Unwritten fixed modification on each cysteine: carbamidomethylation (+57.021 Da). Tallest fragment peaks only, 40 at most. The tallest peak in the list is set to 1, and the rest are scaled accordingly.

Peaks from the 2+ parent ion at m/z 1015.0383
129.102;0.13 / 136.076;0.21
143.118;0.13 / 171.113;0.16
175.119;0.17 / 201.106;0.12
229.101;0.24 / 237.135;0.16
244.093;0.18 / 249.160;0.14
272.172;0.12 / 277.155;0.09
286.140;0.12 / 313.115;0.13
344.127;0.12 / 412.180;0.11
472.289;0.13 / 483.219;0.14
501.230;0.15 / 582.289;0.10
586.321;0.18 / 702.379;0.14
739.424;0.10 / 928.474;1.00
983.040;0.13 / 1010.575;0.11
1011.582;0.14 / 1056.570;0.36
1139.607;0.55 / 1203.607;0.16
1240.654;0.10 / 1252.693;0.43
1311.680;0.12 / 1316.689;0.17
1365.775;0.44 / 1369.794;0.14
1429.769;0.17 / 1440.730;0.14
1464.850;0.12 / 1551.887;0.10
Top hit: AVDQSVLLM[+15.9949]KPETELSPR 99%
Modifications: oxidation on M9
Calculated mass: 2028.0561 Da
Intensity explained: 66%
Backbone bonds with an ion: 12 of 17
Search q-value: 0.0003
Observed mass: 2028.062 Da
Interpreted peaks: 175.119 = y1+; 272.172 = y2+; 472.289 = y4+; 702.379 = y6+; 928.474 = y8+; 1056.570 = y9+; 1203.607 = y10+; 1316.689 = y11+; 1429.769 = y12+; 171.113 = b2+; 286.140 = b3+; 501.230 = b5+; 1139.607 = y10-CH4SO+; 1252.693 = y11-CH4SO+; 1365.775 = y12-CH4SO+; 1464.850 = y13-CH4SO+; 483.219 = b5-H2O+; 582.289 = b6-H2O+; 143.118 = a2+; 983.040 = precursor-CH4SO++; 244.093 = int DQ

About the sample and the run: The protein sample was treated with trypsin for digestion. Instrument = Q Exactive; fragmentation = HCD.